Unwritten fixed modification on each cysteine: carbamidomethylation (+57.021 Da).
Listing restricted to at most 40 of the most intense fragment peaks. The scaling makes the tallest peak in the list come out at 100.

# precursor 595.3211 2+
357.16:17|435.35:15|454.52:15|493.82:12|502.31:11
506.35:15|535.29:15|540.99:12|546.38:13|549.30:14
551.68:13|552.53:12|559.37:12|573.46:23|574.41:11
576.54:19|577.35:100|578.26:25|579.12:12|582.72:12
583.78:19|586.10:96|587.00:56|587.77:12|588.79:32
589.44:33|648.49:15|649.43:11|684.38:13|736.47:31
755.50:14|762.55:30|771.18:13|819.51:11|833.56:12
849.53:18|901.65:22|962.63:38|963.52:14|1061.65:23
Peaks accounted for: 435.35: y3, 506.35: y4, 577.35: y5, 648.49: y6, 762.55: y7, 833.56: y8, 357.16: b4, 684.38: b8, 755.50: b9, 559.37: y5-H2O, 586.10: precursor-H2O²⁺, 578.26: y5 iso1
Candidate sequences:
1) VADAANAAAFIR [confident, 99%]
Mods: none
Error: +2.1 ppm
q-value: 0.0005
Protein's organism: Equus caballus
Measured neutral mass: 1188.628 Da
Residues whose order the peaks leave open: V1-A4, F10-R12

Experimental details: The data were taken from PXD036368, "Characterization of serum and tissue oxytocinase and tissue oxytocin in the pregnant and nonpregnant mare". Sample organism: Equus caballus. The peptides come from proteins digested with trypsin. Measured on Orbitrap Fusion. Fragment m/z values are accurate only to about 0.5.